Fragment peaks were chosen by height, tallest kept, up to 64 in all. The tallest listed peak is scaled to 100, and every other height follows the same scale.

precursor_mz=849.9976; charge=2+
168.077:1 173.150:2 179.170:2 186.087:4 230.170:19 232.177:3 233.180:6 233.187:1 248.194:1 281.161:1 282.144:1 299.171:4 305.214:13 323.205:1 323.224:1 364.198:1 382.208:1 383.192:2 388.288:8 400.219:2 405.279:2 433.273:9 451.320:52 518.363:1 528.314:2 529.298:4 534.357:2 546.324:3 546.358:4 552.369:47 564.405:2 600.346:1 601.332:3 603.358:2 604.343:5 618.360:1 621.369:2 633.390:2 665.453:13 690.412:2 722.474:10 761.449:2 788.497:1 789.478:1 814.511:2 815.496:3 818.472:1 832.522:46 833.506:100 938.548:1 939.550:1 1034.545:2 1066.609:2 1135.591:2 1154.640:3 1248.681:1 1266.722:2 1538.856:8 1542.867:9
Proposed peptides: {"[TMTpro]-QLSGAGSETLK[TMTpro]": 0.99}
Modifications: a TMTpro tag on the N-terminus and a TMTpro tag on K11 | Molecular formula: C61[13C]14H129N15[15N]4O24 | Precursor mass error: -0.1 ppm | Matched intensity: 27% | Taxon: Homo sapiens
Assigned peaks: 451.320 (y1+), 305.214 (cleaved tag), 665.453 (y3+), 433.273 (b1+), 186.087 (int. GAG), 546.358 (b2+), 633.390 (b3+), 564.405 (y2+), 761.449 (b5+), 1034.545 (b8+), 1066.609 (y8+), 690.412 (b4+), 1266.722 (y10+), 405.279 (a1+), 1135.591 (b9+), 818.472 (b6+), 1248.681 (b10+), 518.363 (a2+), 938.548 (y6+)

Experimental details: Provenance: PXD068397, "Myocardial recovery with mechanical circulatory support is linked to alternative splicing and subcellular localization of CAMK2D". Derived from Homo sapiens. Proteolysis: trypsin. The peptides were measured on Q Exactive HF-X. Fragments with a clear isotope pattern were recalculated as singly charged ions.